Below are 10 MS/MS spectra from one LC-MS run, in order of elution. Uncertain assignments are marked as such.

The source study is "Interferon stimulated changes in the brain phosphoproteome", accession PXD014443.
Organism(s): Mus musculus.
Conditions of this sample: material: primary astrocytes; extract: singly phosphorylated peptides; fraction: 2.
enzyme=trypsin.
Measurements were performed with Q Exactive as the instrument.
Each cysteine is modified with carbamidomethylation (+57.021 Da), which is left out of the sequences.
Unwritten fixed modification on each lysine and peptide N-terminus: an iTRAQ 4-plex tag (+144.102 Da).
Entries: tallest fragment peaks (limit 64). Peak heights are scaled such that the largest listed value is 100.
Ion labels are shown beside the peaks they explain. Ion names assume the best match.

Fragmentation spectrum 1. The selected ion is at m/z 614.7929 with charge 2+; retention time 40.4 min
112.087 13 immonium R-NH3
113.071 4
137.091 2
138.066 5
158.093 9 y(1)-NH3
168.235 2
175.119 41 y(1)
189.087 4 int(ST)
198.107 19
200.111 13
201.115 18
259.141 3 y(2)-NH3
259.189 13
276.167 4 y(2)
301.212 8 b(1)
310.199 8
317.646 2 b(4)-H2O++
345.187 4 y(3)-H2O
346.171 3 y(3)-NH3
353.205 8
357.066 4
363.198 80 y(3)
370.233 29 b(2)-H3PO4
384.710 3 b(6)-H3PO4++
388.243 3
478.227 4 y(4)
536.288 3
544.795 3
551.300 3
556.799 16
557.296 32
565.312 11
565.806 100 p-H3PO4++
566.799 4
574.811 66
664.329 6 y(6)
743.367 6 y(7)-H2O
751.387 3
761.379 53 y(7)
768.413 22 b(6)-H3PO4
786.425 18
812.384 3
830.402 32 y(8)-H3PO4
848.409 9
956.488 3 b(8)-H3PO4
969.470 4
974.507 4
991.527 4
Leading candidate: RS[+79.9663]PSVDSTR (very strong)
Mods: phosphorylation on S2
Share of listed intensity explained: 61%
Organism: Mus musculus
Precursor neutral mass: 1227.571 Da

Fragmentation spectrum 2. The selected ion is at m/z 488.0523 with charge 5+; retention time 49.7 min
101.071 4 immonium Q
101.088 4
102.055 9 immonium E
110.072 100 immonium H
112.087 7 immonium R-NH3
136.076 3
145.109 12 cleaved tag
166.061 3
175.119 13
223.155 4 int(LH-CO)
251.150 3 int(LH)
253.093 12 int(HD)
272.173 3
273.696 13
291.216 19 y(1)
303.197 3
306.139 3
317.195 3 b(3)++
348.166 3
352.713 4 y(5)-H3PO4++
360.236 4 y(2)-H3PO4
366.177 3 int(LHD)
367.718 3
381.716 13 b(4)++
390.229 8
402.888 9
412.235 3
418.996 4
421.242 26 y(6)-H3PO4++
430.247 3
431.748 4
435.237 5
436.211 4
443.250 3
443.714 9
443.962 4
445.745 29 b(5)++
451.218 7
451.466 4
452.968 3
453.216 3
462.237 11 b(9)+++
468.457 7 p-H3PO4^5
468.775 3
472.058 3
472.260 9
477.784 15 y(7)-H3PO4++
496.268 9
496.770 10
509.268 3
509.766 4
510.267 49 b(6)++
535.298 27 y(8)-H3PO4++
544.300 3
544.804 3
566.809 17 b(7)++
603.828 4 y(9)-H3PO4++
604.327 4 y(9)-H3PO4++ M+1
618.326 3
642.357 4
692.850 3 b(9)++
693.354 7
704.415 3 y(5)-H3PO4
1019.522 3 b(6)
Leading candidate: SKEEQELHDIHSTRS[+79.9663]K (moderate); else SKEEQELHDIHS[+79.9663]TRSK (very weak); else SKEEQELHDIHST[+79.9663]RSK (very weak)
Same sequence; the site is what is uncertain.
Organism: Mus musculus
Precursor neutral mass: 2435.225 Da

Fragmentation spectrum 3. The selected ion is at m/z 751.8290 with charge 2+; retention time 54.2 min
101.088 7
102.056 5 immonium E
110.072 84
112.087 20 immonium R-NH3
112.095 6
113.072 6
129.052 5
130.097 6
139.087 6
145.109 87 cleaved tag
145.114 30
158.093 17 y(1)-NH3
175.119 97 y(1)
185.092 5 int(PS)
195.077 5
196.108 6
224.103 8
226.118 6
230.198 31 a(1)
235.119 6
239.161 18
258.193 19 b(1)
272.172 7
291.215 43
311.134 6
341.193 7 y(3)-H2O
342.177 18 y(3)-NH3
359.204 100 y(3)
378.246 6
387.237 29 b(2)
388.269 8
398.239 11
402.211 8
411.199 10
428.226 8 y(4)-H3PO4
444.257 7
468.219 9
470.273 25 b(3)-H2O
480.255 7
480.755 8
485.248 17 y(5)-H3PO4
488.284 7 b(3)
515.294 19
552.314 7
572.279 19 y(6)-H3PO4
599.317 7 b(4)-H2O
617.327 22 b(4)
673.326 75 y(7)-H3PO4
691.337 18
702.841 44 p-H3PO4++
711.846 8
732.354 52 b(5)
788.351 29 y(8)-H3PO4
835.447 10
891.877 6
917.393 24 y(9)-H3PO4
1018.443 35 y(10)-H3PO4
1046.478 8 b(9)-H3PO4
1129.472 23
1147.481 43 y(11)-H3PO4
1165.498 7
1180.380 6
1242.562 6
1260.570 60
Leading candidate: LETEDTSGS[+79.9663]PSR (very strong)
Mods: phosphorylation on S9
Share of listed intensity explained: 63%
Organism: Mus musculus
Precursor neutral mass: 1501.643 Da

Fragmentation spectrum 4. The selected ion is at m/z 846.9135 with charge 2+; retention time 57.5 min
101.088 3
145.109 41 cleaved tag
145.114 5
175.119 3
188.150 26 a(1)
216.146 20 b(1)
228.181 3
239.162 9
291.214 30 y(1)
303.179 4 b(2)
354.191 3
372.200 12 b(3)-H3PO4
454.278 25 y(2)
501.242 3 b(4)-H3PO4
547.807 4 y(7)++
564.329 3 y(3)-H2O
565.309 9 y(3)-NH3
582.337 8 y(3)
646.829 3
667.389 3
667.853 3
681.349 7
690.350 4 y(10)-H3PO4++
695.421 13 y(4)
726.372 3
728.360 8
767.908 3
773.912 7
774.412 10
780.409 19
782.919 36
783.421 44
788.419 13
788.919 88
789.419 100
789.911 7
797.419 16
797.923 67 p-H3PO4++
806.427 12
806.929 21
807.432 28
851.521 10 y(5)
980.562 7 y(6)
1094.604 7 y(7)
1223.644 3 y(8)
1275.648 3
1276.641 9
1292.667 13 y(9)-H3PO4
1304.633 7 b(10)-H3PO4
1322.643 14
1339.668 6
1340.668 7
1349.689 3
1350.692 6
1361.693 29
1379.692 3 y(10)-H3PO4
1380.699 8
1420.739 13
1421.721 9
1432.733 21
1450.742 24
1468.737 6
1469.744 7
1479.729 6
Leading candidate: ASS[+79.9663]ENERLQYK (very strong)
Mods: phosphorylation on S3
Share of listed intensity explained: 34%
Organism: Mus musculus
Precursor neutral mass: 1691.812 Da

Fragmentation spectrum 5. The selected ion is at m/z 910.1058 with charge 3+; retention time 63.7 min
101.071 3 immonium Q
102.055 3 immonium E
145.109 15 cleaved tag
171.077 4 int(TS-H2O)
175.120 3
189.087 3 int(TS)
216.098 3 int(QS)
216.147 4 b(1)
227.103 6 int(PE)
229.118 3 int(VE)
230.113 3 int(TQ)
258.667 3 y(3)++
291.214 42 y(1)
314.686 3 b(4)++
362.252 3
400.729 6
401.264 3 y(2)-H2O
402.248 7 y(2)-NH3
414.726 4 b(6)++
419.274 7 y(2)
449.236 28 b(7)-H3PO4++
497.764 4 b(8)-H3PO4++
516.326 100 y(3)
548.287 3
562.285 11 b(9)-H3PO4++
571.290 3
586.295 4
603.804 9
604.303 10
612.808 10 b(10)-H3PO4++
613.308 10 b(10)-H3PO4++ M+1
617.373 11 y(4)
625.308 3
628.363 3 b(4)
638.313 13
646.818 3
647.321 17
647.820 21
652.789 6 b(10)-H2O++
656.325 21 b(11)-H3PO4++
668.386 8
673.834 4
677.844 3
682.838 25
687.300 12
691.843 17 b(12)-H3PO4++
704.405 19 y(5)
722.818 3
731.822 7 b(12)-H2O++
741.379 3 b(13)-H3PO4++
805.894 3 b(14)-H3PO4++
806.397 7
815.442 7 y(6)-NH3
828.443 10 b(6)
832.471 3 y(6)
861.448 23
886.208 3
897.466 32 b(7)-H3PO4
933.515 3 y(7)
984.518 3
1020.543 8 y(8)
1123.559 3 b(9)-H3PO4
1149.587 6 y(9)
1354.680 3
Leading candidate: AQQRAES[+79.9663]PETSAVESTQSTPQK (very strong)
Mods: phosphorylation on S7
Share of listed intensity explained: 70%
Organism: Mus musculus
Precursor neutral mass: 2727.296 Da

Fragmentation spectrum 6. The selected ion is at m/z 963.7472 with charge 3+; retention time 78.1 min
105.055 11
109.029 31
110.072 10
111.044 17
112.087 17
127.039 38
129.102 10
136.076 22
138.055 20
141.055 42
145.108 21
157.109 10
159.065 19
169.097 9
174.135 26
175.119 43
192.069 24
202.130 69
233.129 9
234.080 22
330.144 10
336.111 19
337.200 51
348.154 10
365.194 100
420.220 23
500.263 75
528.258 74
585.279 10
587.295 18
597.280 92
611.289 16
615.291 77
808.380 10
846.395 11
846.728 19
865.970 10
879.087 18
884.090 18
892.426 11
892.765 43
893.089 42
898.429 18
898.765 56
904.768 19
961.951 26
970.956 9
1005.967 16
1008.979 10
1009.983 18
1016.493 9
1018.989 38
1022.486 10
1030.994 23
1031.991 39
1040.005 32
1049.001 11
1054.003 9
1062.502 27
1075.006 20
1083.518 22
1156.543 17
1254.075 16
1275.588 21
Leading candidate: none found
Precursor neutral mass: 2888.220 Da

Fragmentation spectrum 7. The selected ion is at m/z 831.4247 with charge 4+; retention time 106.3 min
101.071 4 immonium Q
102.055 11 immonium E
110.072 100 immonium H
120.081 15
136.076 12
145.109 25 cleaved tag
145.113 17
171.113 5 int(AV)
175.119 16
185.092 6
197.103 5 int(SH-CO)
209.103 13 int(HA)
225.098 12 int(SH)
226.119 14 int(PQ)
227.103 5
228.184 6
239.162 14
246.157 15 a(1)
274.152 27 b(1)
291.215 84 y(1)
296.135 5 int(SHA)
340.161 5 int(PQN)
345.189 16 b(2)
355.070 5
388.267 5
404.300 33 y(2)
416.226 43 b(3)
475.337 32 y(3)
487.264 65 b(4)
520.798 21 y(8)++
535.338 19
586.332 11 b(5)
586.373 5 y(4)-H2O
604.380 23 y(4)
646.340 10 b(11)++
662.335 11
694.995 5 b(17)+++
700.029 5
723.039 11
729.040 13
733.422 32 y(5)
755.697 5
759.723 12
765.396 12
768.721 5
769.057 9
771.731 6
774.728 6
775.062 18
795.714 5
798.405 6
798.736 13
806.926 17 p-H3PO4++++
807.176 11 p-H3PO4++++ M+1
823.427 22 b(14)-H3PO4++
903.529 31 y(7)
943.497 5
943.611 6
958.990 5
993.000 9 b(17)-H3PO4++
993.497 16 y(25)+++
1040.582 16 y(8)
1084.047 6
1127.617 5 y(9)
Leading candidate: EAAAVGSSSKDERS[+79.9663]PQNLSHAVEEALK (strong)
Mods: phosphorylation on S14
Share of listed intensity explained: 73%
Organism: Mus musculus
Precursor neutral mass: 3321.670 Da

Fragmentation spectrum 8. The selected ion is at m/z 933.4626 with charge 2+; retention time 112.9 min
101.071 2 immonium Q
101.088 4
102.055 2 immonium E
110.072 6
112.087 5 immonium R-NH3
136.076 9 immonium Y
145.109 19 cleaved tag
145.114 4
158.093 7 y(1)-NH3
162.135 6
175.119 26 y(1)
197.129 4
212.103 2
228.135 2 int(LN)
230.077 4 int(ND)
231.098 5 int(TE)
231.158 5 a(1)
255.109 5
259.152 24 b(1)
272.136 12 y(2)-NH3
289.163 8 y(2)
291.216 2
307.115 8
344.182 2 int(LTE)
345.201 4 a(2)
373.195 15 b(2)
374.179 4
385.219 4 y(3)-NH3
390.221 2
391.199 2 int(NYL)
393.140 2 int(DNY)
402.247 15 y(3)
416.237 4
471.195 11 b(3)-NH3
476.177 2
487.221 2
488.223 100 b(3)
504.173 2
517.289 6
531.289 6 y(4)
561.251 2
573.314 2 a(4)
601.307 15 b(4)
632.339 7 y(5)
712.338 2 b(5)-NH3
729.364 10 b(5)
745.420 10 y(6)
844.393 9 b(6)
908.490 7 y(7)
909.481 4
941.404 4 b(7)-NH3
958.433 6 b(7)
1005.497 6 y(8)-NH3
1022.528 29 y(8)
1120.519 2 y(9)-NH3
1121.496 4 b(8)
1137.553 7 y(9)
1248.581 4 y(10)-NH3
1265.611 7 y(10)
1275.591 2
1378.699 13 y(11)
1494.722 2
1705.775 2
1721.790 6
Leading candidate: NNDLQDNYLTELNR (very strong)
Mods: only the fixed ones
Share of listed intensity explained: 85%
Organism: Mus musculus
Precursor neutral mass: 1864.911 Da

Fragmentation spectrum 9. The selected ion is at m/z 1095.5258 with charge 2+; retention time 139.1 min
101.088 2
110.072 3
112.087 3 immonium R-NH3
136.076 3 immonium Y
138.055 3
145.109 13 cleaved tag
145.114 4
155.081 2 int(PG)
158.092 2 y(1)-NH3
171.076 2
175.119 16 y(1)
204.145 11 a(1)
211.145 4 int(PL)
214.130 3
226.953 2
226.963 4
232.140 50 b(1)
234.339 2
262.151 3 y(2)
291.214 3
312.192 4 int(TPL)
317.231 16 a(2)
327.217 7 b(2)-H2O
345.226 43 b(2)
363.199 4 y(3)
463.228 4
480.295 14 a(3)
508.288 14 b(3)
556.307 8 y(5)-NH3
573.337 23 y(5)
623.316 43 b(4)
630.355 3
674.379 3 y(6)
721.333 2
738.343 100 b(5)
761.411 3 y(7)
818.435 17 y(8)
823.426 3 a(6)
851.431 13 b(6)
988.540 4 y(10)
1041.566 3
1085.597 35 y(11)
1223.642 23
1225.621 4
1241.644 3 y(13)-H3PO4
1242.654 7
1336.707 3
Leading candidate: SIYDDISS[+79.9663]PGLGSTPLTSR (strong); else SIYDDIS[+79.9663]SPGLGSTPLTSR (very weak)
Same sequence; the site is what is uncertain.
Mods: phosphorylation on S8
Share of listed intensity explained: 86%
Organism: Mus musculus
Precursor neutral mass: 2189.037 Da

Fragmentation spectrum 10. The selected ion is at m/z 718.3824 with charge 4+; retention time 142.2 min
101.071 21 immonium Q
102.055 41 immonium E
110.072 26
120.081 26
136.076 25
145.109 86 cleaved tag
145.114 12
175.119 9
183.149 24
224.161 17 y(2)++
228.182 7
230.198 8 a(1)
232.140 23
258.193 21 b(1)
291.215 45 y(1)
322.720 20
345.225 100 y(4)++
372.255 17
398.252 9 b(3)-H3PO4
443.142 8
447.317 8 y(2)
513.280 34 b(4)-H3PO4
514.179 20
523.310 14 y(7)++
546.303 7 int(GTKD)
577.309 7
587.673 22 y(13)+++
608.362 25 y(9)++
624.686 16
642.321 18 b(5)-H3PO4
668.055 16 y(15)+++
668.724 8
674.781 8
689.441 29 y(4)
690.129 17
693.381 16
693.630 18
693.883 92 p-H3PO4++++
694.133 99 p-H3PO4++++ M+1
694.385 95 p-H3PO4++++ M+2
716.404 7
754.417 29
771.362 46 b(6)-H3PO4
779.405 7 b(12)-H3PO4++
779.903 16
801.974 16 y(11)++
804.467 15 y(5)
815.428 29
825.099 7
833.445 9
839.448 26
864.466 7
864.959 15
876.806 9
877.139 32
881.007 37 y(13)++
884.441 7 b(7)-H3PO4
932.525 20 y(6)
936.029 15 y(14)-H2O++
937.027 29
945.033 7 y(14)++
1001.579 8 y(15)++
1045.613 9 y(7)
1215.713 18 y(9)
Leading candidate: IAS[+79.9663]DEEIQGTKDAVIQDLERK (strong)
Mods: phosphorylation on S3
Share of listed intensity explained: 66%
Precursor neutral mass: 2869.500 Da